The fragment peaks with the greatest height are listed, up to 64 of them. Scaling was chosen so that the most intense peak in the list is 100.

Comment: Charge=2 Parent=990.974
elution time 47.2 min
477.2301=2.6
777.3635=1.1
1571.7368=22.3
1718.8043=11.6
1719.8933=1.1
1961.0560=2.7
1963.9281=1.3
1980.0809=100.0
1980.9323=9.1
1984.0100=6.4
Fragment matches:
  477.2301 y4
  1571.7368 y14
  1718.8043 y15
  777.3635 b7-H2O
  1980.9323 precursor
Peptide: VYFPSSNNSFTFISENK 60%
Precursor neutral mass: 1979.933 Da

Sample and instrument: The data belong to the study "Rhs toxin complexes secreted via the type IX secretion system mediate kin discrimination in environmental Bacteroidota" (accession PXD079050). Sample from Chryseobacterium nematophagum. Experimental condition: material: culture supernatant (secreted proteins); genotype: wild type; time: overnight culture; extract: TCA precipitation. Enzyme: trypsin. The peptides were measured on timsTOF HT.